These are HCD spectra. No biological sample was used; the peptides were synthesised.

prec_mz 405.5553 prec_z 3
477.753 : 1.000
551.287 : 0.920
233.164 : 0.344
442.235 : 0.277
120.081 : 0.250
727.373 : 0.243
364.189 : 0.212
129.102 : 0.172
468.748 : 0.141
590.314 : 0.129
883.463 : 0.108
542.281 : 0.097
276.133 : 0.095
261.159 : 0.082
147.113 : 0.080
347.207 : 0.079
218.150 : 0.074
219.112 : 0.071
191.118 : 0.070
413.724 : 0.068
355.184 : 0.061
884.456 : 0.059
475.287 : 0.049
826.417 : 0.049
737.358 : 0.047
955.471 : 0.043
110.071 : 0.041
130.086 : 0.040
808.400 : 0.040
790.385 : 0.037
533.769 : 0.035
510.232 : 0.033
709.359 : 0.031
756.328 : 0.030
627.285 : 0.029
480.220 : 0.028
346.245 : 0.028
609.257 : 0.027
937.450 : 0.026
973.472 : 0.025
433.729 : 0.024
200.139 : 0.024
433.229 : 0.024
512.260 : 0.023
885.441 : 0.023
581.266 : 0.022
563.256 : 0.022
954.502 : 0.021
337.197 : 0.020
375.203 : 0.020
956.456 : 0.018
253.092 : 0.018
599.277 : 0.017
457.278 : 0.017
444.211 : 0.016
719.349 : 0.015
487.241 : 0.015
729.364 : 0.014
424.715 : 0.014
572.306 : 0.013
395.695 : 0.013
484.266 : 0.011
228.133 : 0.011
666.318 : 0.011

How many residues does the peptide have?
It has 11 residues.

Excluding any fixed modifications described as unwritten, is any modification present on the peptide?
No, none.

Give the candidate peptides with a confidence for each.
IFAGVHDEKAK
Confidence in the match: high

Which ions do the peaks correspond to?
- immonium H, 110.071
- immonium F, 120.081
- y1-H2O, 129.102
- y1-NH3, 130.086
- y1, 147.113
- internal FA-CO, 191.118
- y2-H2O, 200.139
- y2, 218.150
- internal FA, 219.112
- internal AGV, 228.133
- a2, 233.164
- internal HD, 253.092
- b2, 261.159
- internal FAG, 276.133
- y3, 346.245
- y6-H2O++, 355.184
- y6++, 364.189
- internal FAGV, 375.203
- y7++, 413.724
- y8-H2O++, 433.229
- y8-H2O++ M+1, 433.729
- y8++, 442.235
- internal DEKA, 444.211
- y4-H2O, 457.278
- y9-H2O++, 468.748
- y4, 475.287
- y9++, 477.753
- internal HDEK, 510.232
- y10-H2O++, 542.281
- y10++, 551.287
- y5-H2O, 572.306
- y5, 590.314
- y6-H2O, 709.359
- y6, 727.373
- y8, 883.463
- y9, 954.502